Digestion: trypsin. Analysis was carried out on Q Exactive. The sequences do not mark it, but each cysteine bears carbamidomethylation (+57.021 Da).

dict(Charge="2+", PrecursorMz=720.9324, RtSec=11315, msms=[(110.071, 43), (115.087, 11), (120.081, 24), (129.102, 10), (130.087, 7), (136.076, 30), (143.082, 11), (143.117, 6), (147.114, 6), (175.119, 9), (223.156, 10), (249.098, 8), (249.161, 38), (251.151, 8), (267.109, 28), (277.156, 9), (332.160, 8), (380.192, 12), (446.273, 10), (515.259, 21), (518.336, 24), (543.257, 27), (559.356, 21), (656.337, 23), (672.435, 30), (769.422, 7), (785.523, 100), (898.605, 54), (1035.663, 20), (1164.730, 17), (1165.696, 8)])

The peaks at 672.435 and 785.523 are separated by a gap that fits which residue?
Observed 113.088, residue mass 113.084, matched to leucine or isoleucine (L/I).

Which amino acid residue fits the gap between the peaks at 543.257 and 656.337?
The separation is 113.080, consistent with leucine or isoleucine (L/I) at residue mass 113.084.

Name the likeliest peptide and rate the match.
YLEHIILLLTGR
Match confidence: secure, 99%
Competing matches: none close

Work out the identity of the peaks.
175.119 y1 +R | 446.273 y4 +LTG | 559.356 y5 +L | 672.435 y6 +L | 785.523 y7 +I | 898.605 y8 +I | 1035.663 y9 +H | 518.336 y9(2+) | 277.156 b2 +YL | 543.257 b4 +EH | 656.337 b5 +I | 769.422 b6 +I | 249.161 a2 | 515.259 a4 | 223.156 HI-CO internal | 249.098 EH-H2O internal | 251.151 HI internal | 267.109 EH internal | 380.192 LEH internal | 110.071 immonium H | 136.076 immonium Y

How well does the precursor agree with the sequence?
The error is +0.1 ppm relative to the theoretical m/z of 720.9323.

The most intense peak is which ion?
At m/z 785.523: y7, corresponding to the last 7 residues (ILLLTGR), charge 1+.

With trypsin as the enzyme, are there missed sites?
There are none.

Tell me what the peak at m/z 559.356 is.
That peak, m/z 559.356, is y5: the last 5 residues (LLTGR), charge 1+.